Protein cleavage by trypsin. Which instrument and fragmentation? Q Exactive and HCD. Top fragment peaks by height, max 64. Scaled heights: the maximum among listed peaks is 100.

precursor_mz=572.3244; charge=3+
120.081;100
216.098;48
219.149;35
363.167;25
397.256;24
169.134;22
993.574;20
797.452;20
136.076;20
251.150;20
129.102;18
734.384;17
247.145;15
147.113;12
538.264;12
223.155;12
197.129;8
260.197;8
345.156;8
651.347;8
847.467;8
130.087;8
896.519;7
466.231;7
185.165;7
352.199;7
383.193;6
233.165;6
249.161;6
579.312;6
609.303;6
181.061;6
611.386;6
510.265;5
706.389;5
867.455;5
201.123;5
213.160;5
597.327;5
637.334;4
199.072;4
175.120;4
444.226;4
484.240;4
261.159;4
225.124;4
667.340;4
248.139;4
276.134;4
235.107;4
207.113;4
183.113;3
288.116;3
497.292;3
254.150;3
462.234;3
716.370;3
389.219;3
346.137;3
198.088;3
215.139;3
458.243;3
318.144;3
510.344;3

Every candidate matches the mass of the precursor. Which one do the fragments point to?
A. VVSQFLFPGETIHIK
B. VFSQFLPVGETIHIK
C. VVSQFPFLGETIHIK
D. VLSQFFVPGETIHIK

Answer: B, VFSQFLPVGETIHIK.

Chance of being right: 99%
Marked peaks:
immonium F: 120.081
y1-H2O: 129.102
y1-NH3: 130.087
y1: 147.113
int(PV-CO): 169.134
int(PV): 197.129
int(SQ-H2O): 198.088
int(FS-CO): 207.113
int(TI): 215.139
int(SQ): 216.098
a2: 219.149
int(IH-CO): 223.155
int(FL-CO): 233.165
int(FS): 235.107
b2: 247.145
int(QF-CO): 248.139
int(IH): 251.150
int(PVG): 254.150
y2: 260.197
int(FL): 261.159
int(QF): 276.134
int(FSQ-H2O): 345.156
int(TIH): 352.199
int(FSQ): 363.167
int(PVGE): 383.193
int(QFL): 389.219
y3: 397.256
b4-H2O: 444.226
b4: 462.234
int(PVGET): 484.240
y9++: 497.292
y4: 510.344
int(PVGETI): 597.327
b5: 609.303
y5: 611.386
y7: 797.452
y8: 896.519
y9: 993.574